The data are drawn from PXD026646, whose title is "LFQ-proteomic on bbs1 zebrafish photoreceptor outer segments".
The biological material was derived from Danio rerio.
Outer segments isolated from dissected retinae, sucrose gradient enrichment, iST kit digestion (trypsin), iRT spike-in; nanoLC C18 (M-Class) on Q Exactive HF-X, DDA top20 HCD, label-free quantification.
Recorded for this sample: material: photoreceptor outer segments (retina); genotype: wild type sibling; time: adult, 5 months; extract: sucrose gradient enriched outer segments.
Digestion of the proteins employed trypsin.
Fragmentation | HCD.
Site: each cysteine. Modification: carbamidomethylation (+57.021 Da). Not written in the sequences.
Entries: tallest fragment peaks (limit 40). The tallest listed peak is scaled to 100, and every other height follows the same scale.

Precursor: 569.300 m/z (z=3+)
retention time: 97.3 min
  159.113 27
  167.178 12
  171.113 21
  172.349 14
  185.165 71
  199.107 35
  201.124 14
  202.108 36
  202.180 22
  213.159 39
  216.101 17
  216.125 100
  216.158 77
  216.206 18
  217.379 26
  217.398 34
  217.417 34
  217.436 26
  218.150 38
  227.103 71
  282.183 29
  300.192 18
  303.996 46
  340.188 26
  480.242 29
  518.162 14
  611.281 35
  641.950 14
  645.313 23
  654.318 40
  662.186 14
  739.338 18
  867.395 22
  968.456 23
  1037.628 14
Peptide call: VLSVPELTQQMFDAK (confidence 0.99)
Modified residues: none | Calculated mass: 1704.8757 Da | Explained intensity: 39% | Bonds covered: 9 of 14 | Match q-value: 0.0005 | Neutral mass: 1704.878 Da
Fragment ions:
y2	218.15
y4	480.24
y5	611.28
y6	739.34
y7	867.40
y8	968.46
y11²⁺	654.32
b2	213.16
b3	300.19
y2-NH3	201.12
y11-H2O²⁺	645.31
b3-H2O	282.18
a2	185.17
internal PEL	340.19